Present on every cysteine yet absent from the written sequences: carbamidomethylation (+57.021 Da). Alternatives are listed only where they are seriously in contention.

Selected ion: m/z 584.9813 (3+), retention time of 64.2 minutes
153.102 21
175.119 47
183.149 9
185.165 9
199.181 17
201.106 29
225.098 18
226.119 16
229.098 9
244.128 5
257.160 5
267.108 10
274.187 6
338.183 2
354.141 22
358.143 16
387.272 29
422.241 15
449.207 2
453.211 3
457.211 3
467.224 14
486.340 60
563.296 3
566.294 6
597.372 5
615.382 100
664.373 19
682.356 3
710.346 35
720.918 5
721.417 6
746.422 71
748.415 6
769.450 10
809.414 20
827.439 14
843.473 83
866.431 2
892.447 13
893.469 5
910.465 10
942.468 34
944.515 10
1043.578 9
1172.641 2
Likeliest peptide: GSVLSHEVTPMEVLVR - 99%
Mods: none
Formula: C76H129N21O24S
Calculated mass: 1751.9240 Da
Precursor error: -1.1 ppm
Explained intensity: 80%
Bond coverage: 11 of 15
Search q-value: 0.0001
Observed mass: 1751.922 Da
Residues the ladder does not order: G1-V3, L4-H6
Ions assigned:
153.102 21 ?
175.119 47 y1
183.149 9 ?
185.165 9 ?
199.181 17 ?
201.106 29 PM-CO internal
225.098 18 SH internal
226.119 16 b3-H2O
229.098 9 PM internal
244.128 5 b3
257.160 5 y2-NH3
267.108 10 HE internal
274.187 6 y2
338.183 2 LSH internal
354.141 22 SHE internal
358.143 16 PME internal
387.272 29 y3
422.241 15 y7(2+)
449.207 2 ?
453.211 3 SHEV internal
457.211 3 PMEV internal
467.224 14 LSHE internal
486.340 60 y4
563.296 3 b6-H2O
566.294 6 ?
597.372 5 y5-H2O
615.382 100 y5
664.373 19 ?
682.356 3 a7
710.346 35 b7
720.918 5 ?
721.417 6 ?
746.422 71 y6
748.415 6 ?
769.450 10 ?
809.414 20 b8
827.439 14 ?
843.473 83 y7
866.431 2 ?
892.447 13 b9-H2O
893.469 5 ?
910.465 10 b9
942.468 34 ?
944.515 10 y8
1043.578 9 y9
1172.641 2 y10

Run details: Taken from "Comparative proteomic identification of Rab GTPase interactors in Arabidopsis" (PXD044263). organism=Arabidopsis thaliana. Sample conditions: strain: Col-0; material: roots; treatment: naphthyl acetic acid; dose: 5 µM; time: 3 days after treatment (17 days growth); medium: 0.3x Murashige and Skoog, 1% sucrose, liquid; extract: anti-GFP co-immunoprecipitation of crosslinked microsomes. Proteolysis: trypsin. The data come from Q Exactive.